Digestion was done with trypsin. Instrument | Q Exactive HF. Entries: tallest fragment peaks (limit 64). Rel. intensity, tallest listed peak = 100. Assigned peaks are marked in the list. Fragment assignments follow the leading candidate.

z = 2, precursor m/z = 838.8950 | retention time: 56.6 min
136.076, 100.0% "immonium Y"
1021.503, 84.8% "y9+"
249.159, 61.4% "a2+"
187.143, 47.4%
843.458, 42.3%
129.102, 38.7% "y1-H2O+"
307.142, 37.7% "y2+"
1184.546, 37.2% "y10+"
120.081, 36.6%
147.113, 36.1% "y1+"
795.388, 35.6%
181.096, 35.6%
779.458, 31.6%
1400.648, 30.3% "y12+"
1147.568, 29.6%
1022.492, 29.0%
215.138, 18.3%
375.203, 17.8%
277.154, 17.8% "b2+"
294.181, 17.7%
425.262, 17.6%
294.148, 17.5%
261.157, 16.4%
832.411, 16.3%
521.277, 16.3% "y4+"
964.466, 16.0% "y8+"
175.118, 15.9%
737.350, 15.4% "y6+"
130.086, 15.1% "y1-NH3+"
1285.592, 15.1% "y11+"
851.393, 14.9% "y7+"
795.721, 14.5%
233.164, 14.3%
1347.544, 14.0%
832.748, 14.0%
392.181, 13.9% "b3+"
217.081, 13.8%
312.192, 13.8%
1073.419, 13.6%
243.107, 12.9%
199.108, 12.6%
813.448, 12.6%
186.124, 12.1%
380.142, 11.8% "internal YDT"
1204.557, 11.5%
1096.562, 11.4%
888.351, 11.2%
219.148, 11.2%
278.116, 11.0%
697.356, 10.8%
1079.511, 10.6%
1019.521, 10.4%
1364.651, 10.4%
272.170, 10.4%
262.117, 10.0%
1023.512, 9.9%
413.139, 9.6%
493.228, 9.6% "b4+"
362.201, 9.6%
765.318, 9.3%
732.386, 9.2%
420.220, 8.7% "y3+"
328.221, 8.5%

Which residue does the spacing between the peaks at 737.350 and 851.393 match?
It works out to 114.043, which fits asparagine (N) (residue mass 114.043).

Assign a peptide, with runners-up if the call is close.
LYDTYGLNSETIC[+57.0215]K
Conf.: 99%